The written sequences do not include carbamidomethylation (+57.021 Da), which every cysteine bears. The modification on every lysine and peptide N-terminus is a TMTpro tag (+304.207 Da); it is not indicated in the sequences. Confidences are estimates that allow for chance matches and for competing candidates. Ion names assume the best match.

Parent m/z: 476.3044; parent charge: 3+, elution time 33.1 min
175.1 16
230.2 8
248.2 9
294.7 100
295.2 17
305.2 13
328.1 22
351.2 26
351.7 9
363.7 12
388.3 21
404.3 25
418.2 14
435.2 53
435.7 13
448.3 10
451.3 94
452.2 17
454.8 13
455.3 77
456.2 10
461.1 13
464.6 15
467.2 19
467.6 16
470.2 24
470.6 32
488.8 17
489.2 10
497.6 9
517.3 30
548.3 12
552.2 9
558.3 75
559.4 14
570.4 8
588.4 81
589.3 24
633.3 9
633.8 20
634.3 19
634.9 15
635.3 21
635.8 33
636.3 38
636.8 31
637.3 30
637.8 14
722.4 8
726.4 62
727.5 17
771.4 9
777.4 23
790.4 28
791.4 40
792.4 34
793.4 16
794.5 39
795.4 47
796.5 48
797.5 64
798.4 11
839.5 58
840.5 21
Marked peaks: 294.7 -> y2 2+; 328.1 -> b4 2+; 351.2 -> y3 2+; 363.7 -> b5 2+; 435.2 -> y5 2+; 451.3 -> y1; 452.2 -> y1 M+1; 470.6 -> parent-H2O 3+; 488.8 -> b7 2+; 558.3 -> b3; 559.4 -> b3 M+1; 570.4 -> y2-H2O; 588.4 -> y2; 589.3 -> y2 M+1; 726.4 -> b5; 727.5 -> b5 M+1; 839.5 -> b6; 840.5 -> b6 M+1
Candidate sequences:
1. GPVPAIHK 98%
Modified residues: only the fixed ones | Molecular formula: C54[13C]14H113N13[15N]4O15 | Calculated monoisotopic mass: 1425.8953 Da | Matched intensity: 42% | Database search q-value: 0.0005 | Precursor neutral mass: 1425.891 Da | Residues whose order the peaks leave open: G1-V3

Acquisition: Material from Homo sapiens was analysed. Experimental condition: strain: Ramos; material: cells; extract: streptavidin enrichment of probe-labelled proteins (protein-directed ABPP); method: TMT multiplex, MS3, Orbitrap; multiplexed conditions: DMSO or competitors FWG-1A, FWG-1B, FWG-2A, FWG-2B (50 µM, 3 h) followed by alkyne probes FWG-3A, FWG-3B, FWG-4A, FWG-4B (10 µM, 1 h); fraction: 09. The protease used was trypsin. The method of fragmentation was CID. Fragment m/z values are accurate only to about 0.5.